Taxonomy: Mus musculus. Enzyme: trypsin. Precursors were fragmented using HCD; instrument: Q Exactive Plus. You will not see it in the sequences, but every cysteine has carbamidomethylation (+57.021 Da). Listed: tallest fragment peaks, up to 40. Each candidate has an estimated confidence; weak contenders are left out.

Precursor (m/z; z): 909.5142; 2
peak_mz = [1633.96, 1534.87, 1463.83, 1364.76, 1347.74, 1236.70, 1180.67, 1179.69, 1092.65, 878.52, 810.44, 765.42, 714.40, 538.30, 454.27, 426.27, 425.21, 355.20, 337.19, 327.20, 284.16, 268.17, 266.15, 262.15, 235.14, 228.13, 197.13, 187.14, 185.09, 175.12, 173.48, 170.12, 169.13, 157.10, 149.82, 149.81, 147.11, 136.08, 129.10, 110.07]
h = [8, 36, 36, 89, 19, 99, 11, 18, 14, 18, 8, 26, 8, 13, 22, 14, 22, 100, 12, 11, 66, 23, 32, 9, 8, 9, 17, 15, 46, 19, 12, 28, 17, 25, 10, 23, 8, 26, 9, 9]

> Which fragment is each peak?
ion	m/z
y1 +R	175.12
y2 +S	262.15
y3 +Y	425.21
y4 +I	538.30
y6 +NL	765.42
y7 +I	878.52
y8 +K[hydroxyisobutyryl]	1092.65
y9 +S	1179.69
y10 +G	1236.70
y11 +Q	1364.76
y12 +V	1463.83
y13 +A	1534.87
b2 +SP	185.09
b3 +V	284.16
b4 +A	355.20
b5 +V	454.27
y11-NH3	1347.74
b3-H2O	266.15
b4-H2O	337.19
a2	157.10
a4	327.20
a5	426.27
internal PV-CO	169.13
internal PV	197.13
internal VQ	228.13
internal PVA	268.17
imm. Y	136.08

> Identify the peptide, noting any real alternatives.
SPVAVQGSK[hydroxyisobutyryl]INLIYSR
Estimated probability: 90%
Close rivals: n/a

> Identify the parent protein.
Delta(3,5)-Delta(2,4)-dienoyl-CoA isomerase, mitochondrial (Ech1, O35459), residues 267 to 282.

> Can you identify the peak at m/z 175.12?
The ion at m/z 175.12 is y1, corresponding to the last residue (R), charge 1+.

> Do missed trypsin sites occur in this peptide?
None.